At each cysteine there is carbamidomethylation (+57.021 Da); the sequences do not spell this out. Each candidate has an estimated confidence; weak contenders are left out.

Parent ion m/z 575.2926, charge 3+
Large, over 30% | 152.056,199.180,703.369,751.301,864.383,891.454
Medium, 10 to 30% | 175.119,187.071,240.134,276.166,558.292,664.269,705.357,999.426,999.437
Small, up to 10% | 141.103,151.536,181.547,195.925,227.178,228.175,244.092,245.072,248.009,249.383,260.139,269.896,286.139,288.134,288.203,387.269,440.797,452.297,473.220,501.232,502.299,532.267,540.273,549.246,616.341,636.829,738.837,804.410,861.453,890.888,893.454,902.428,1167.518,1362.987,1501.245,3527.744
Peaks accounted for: 175.119 y1 +R, 288.203 y2 +I, 387.269 y3 +V, 502.299 y4 +D, 616.341 y5 +N, 703.369 y6 +S, 804.410 y7 +T, 891.454 y8 +S, 228.175 b2 +KV, 558.292 b5 +DQS, 705.357 b6 +F, 540.273 b5-H2O, 902.428 b8-H2O
Interpretation: KVDQSFQSTSNDVIR
Match confidence: 99%
Modified residues: none | Elemental formula: C72H118N22O27 | Share of listed intensity explained: 28% | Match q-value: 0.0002 | Protein's organism: Caenorhabditis elegans | Measured neutral mass: 1722.856 Da

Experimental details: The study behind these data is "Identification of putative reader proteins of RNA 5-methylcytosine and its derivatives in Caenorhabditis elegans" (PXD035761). Sample organism: Caenorhabditis elegans. Recorded for this sample: material: whole worm lysate, RNA bait pulldown; time: gravid adult; medium: NGM plates with E. coli HB101. Protease: trypsin. The mass spectrometer was Q Exactive. Fragments with a clear isotope pattern were recalculated as singly charged ions.